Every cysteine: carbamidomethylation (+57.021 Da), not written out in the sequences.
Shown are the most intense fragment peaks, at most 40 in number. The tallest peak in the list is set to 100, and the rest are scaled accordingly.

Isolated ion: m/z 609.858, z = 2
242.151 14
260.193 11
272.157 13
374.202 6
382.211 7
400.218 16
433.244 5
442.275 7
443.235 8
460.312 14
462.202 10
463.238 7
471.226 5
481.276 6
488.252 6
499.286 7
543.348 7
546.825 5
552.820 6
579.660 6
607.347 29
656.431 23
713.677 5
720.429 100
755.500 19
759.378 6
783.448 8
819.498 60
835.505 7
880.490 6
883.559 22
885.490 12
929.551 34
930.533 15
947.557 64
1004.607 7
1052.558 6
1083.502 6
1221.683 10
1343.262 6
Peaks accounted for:
y2 +LK 260.193
y4 +SI 460.312
y5 +M(ox) 607.347
y6 +L 720.429
y7 +V 819.498
y8 +Q 947.557
b3 +SAL 272.157
b4 +Q 400.218
b5 +V 499.286
y5-CH4SO 543.348
y6-CH4SO 656.431
y7-CH4SO 755.500
y8-CH4SO 883.559
y8-H2O 929.551
y8-NH3 930.533
b4-H2O 382.211
b5-H2O 481.276
internal LQ 242.151
internal QVLM(ox) 488.252
Call: SALQVLM(ox)SILK 99%
Modified residues: oxidation on M7; Calculated monoisotopic mass: 1217.7053 Da; Share of listed intensity explained: 76%; Cleavages seen: 6 of 10; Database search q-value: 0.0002; Protein match: Condensin-2 complex subunit D3 (Ncapd3, Q6ZQK0); Residues: 555-565; Neutral mass: 1217.701 Da; Order not shown by the fragments: S1-L3, S8-I9, L10-K11

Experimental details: The sample under study is from Mus musculus. Sample conditions: treatment: proximity-dependent biotinylation of Lima1 interactors; extract: anti-biotin antibody enrichment of biotinylated peptides. Enzyme used for proteolysis: trypsin. The experiment used timsTOF Pro as its mass spectrometer. Note that fragments of known charge are reported as if singly charged.